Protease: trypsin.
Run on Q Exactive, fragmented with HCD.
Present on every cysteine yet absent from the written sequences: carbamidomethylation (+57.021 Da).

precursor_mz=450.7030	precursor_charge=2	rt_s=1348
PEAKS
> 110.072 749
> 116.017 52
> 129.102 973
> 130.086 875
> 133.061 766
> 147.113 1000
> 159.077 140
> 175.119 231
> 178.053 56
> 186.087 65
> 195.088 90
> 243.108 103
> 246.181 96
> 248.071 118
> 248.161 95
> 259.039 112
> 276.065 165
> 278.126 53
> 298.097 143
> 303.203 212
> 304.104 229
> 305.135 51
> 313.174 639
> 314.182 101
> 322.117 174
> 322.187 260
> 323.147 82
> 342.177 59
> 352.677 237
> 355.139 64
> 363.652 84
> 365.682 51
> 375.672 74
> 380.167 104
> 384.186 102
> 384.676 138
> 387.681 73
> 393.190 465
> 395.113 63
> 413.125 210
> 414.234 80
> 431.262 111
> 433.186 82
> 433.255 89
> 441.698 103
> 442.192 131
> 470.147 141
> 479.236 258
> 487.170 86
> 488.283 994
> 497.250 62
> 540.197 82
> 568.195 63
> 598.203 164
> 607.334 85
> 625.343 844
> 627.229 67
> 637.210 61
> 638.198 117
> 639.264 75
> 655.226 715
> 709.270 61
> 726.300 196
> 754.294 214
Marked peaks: {"147.113": "y1 +K", "246.181": "y2 +V", "303.203": "y3 +G", "431.262": "y4 +Q", "488.283": "y5 +G", "625.343": "y6 +H", "313.174": "y6^2", "393.190": "y7^2 +C", "276.065": "b2 +DC", "413.125": "b3 +H", "470.147": "b4 +G", "598.203": "b5 +Q", "655.226": "b6 +G", "754.294": "b7 +V", "129.102": "y1-H2O", "130.086": "y1-NH3", "414.234": "y4-NH3", "384.676": "y7-NH3^2", "395.113": "b3-H2O", "637.210": "b6-H2O", "638.198": "b6-NH3", "248.071": "a2", "627.229": "a6", "726.300": "a7", "441.698": "parent-H2O^2", "442.192": "parent-NH3^2", "186.087": "internal GQ", "195.088": "internal HG", "243.108": "internal GQG", "298.097": "internal CH", "323.147": "internal HGQ", "342.177": "internal GQGV", "380.167": "internal HGQG", "110.072": "imm H"}
First choice: DCHGQGVK
Match confidence: near certain
Modifications: only the fixed ones | Chemical formula: C35H57N13O13S | Theoretical neutral mass: 899.3920 Da | Backbone bonds with an ion: 7 of 7 | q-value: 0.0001 | Precursor neutral mass: 899.391 Da | Order not fixed by the main ion series: none